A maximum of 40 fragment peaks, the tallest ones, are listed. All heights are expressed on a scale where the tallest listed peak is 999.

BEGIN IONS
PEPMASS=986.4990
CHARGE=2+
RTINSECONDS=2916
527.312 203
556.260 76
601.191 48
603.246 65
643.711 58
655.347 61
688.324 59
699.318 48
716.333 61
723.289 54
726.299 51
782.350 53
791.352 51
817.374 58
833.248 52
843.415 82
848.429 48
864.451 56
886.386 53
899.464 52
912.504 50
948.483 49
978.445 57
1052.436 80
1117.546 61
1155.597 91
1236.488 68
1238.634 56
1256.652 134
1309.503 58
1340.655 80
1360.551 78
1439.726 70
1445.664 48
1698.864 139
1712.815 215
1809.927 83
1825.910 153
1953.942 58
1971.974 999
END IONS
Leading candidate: SWNSGALTSGVHTFPAVLQ [0.90]
Calculated monoisotopic mass: 1970.9850 Da
Precursor mass error: -0.8 ppm
Neutral mass: 1970.983 Da
Fragment assignments: 527.312 y5, 1155.597 y11, 1256.652 y12, 1698.864 y17, 603.246 b6, 716.333 b7, 817.374 b8, 1445.664 b14, 1712.815 b17, 1825.910 b18, 1238.634 y12-H2O, 886.386 b9-H2O, 1971.974 p

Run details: The biological source of the sample is Homo sapiens. These are peptides measured without any protease digest. Which instrument? Bruker Daltonics timsTOF series.